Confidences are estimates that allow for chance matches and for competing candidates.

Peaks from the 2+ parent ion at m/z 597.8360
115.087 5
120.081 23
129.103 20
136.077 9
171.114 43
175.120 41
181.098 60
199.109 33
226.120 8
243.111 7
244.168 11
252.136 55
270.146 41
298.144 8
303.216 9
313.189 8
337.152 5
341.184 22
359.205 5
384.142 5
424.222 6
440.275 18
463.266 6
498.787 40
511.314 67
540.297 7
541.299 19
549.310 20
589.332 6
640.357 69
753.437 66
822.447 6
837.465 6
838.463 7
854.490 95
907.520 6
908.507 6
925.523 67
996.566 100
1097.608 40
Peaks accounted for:
175.120	y1 +R
303.216	y2 +K
440.275	y3 +H
511.314	y4 +A
640.357	y5 +E
753.437	y6 +L
854.490	y7 +T
925.523	y8 +A
463.266	y8++
996.566	y9 +A
498.787	y9++
1097.608	y10 +T
549.310	y10++
199.109	b2 +PT
270.146	b3 +A
341.184	b4 +A
837.465	y7-NH3
907.520	y8-H2O
908.507	y8-NH3
540.297	y10-H2O++
181.098	b2-H2O
252.136	b3-H2O
424.222	b5-H2O
171.114	a2
313.189	a4
Ranked matches:
1. PTAATLEAHKR [0.99]
Modifications: none
Formula: C51H87N17O16
Error: +4.8 ppm
Bond coverage: 10 of 10
Protein match: Transcription factor E4F1 (E4F1, Q66K89)
Residues: 445-455
Protein's organism: Homo sapiens

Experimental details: The analysed material came from Homo sapiens. Precursor fragmentation: HCD.